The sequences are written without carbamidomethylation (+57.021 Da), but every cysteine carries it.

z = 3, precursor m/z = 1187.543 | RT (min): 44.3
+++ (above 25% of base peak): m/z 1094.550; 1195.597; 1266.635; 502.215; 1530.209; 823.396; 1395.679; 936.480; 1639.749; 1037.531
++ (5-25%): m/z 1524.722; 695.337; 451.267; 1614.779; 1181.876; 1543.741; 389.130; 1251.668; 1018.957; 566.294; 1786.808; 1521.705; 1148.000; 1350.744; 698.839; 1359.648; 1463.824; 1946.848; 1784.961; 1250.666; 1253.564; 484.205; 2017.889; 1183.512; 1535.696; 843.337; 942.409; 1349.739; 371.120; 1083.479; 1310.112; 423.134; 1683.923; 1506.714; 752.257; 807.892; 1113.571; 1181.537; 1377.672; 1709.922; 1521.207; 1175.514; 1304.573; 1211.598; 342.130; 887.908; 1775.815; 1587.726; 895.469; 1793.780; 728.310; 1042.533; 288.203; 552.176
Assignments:
288.203,y2
451.267,y3
566.294,y4
695.337,y5
823.396,y6
936.480,y7
1037.531,y8
1094.550,y9
1195.597,y10
1266.635,y11
1395.679,y12
1524.722,y13
1639.749,y14
1786.808,y15
1946.848,y16
2017.889,y17
1175.514,y20^2
1253.564,y21^2
1310.112,y22^2
1359.648,y23^2
1530.209,y26^2
1587.726,y27^2
502.215,b5
728.310,b7
843.337,b8
942.409,b9
1211.598,b11
698.839,b13^2
1543.741,b14
1614.779,b15
807.892,b15^2
887.908,b16^2
1018.957,b18^2
1083.479,b19^2
1148.000,b20^2
1183.512,b21^2
1377.672,y12-H2O
1506.714,y13-H2O
1521.207,y26-H2O^2
1521.705,y26-NH3^2
484.205,b5-H2O
1304.573,b24-NH3^2
1181.537,prec-H2O^3
1181.876,prec-NH3^3
342.130,internal-DPE
389.130,internal-N(+0.98)GTD
423.134,internal-CFD
552.176,internal-CFDE
Proposed sequence: LN(+0.98)GTDPEDVIRNAFACFDEEATGTIQEDYLR
Probability correct: 99%
Other possibilities: none found
Formula: C152H230N40O57S
Theoretical neutral mass: 3559.6049 Da
Cleavages seen: 24 of 30
Observed mass: 3559.607 Da
Residues the ladder does not order: L1-T4, P6-E7, N12-A13, L30-R31

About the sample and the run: The sample was prepared from Homo sapiens. Sample details: strain: HEK293T; material: cells; treatment: MAGED2 wild type bait; genotype: MAGED2 wild type. Digestion enzyme: trypsin. Frag. method: HCD.